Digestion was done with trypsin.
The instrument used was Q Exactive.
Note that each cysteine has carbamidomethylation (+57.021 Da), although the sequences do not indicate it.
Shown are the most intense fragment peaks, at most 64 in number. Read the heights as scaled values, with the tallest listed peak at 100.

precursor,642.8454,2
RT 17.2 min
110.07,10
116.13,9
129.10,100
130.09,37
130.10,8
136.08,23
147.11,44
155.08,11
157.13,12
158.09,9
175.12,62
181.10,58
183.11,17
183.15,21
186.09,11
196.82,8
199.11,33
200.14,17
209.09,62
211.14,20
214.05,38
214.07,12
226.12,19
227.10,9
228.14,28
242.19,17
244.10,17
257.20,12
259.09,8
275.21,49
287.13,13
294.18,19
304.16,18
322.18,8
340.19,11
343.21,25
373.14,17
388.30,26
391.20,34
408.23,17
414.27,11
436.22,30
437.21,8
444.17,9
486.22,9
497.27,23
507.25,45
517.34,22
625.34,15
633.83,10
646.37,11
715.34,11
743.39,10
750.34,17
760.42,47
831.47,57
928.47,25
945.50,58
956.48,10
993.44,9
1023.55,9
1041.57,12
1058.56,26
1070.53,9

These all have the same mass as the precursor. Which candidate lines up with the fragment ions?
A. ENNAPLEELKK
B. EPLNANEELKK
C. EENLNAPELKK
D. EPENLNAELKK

It's B: EPLNANEELKK.

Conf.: confident, 99%
Ions assigned:
129.10 → y1-H2O+
209.09 → b2-H2O+
945.50 → y8+
831.47 → y7+
275.21 → y2+
760.42 → y6+
507.25 → b5-H2O+
147.11 → y1+
130.09 → y1-NH3+
199.11 → a2+
436.22 → b4-H2O+
228.14 → internal LN
388.30 → y3+
928.47 → y8-NH3+
517.34 → y4+
183.15 → internal PL-CO
211.14 → internal PL
200.14 → internal LN-CO
750.34 → b7-H2O+
244.10 → internal NE
242.19 → internal LK
257.20 → y2-H2O+
1041.57 → y9-NH3+
646.37 → y5+
186.09 → internal NA
340.19 → b3+
743.39 → y6-NH3+
633.83 → precursor-H2O++
486.22 → internal NEEL
993.44 → b9-NH3+
227.10 → b2+
158.09 → internal NA-CO
437.21 → b4-NH3+
322.18 → b3-H2O+
259.09 → internal EE